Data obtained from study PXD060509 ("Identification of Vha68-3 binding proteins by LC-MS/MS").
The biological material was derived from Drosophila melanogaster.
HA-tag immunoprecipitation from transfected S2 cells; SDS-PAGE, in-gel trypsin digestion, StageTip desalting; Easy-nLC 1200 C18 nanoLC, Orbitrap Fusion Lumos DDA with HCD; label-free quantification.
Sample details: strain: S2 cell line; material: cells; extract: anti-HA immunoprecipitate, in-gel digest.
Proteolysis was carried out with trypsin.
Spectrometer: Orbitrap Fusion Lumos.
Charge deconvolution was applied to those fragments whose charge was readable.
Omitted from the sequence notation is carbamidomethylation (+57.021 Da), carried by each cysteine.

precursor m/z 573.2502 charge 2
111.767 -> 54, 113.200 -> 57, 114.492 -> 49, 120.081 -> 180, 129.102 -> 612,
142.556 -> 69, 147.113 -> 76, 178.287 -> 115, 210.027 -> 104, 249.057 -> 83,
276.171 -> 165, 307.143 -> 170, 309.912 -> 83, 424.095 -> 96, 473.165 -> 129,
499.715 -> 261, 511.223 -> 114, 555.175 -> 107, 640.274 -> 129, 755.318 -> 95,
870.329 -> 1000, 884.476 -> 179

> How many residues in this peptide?
Number of residues: 9.

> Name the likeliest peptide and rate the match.
FKDDEGFCK
Chance of being right: 99%
Competing matches: none

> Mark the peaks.
120.081: immonium F
129.102: y1-H2O
147.113: y1
276.171: b2
307.143: y2
499.715: y8++
640.274: y5
870.329: y7

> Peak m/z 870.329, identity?
m/z 870.329 is identified as y7, representing the last 7 residues (DDEGFCK), charge 1+.

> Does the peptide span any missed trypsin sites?
Yes: after K2 (1 in all).